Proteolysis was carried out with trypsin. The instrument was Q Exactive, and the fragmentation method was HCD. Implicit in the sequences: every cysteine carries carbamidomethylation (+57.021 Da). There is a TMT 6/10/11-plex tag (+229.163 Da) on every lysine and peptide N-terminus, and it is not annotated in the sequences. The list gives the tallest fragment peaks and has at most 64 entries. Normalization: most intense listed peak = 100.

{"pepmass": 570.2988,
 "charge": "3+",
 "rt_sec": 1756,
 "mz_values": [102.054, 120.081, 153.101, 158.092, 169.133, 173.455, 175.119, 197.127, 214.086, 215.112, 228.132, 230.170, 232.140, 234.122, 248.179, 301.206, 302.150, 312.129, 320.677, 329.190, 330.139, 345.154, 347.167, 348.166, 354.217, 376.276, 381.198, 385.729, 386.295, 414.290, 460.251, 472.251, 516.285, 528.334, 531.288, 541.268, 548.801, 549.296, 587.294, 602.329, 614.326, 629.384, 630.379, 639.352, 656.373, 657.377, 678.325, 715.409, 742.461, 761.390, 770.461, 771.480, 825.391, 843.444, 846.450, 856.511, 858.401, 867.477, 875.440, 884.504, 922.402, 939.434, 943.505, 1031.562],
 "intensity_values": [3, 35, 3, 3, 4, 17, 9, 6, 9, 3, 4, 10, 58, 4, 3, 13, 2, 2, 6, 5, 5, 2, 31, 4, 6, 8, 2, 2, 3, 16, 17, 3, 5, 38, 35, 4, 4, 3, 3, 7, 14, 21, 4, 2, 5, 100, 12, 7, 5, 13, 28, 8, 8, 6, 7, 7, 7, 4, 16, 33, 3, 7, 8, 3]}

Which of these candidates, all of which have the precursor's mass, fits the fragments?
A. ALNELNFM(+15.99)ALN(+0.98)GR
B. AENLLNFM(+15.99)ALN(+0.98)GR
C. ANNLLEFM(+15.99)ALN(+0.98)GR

Best fit: A

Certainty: confident
Identified fragments:
Imm-E 102.054
Imm-F 120.081
y1-17 158.092
y1 175.119
y2-17 215.112
LN internal 228.132
cleaved tag 230.170
y2 232.140
b1 301.206
y3-17 330.139
y3 347.167
a2 386.295
b2 414.290
y4 460.251
b3 528.334
y5 531.288
y6-64 614.326
a4 629.384
b4 657.377
y6 678.325
a5 742.461
y7-64 761.390
b5 770.461
y7 825.391
a6 856.511
b6-17 867.477
y8-64 875.440
b6 884.504
y8-17 922.402
y8 939.434
b7 1031.562